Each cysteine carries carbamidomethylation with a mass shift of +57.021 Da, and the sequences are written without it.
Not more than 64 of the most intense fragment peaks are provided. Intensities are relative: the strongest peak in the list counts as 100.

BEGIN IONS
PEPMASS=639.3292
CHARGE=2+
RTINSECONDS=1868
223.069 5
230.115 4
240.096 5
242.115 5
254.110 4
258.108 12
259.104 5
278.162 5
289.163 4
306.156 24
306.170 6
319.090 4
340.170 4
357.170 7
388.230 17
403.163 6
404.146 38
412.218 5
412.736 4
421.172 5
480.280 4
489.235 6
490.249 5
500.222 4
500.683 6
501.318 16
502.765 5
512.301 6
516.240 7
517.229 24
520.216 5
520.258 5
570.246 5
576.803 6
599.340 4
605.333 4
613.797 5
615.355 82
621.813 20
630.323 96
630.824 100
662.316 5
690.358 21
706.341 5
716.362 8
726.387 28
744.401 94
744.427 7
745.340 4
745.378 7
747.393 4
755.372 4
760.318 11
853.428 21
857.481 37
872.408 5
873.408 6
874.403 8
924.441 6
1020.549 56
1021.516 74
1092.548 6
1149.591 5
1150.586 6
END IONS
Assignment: QEYLENIVNR
P(correct): 0.99
Theoretical neutral mass: 1276.6412 Da
Intensity explained: 65%
Backbone bonds with an ion: 8 of 9
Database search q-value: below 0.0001
From protein: Xylose isomerase (xylA, Q57EI4)
Protein's organism: Brucella abortus
Precursor neutral mass: 1276.644 Da
Residues whose order the peaks leave open: N9-R10
Fragment matches: 289.163 y2; 388.230 y3; 501.318 y4; 615.355 y5; 744.401 y6; 857.481 y7; 1020.549 y8; 1149.591 y9; 258.108 b2; 421.172 b3; 726.387 y6-H2O; 240.096 b2-H2O; 403.163 b3-H2O; 404.146 b3-NH3; 516.240 b4-H2O; 517.229 b4-NH3; 760.318 b6-NH3; 872.408 b7-H2O; 873.408 b7-NH3; 230.115 a2; 630.323 precursor-H2O++; 630.824 precursor-NH3++; 1150.586 y9 13C

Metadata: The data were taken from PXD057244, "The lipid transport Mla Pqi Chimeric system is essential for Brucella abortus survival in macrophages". Source organism: Brucella abortus. Sample conditions: material: cell lysate; extract: Strep-tag affinity pull-down of MpcA (MagStrep XT beads). Digestion enzyme: trypsin. Source instrument: timsTOF Pro.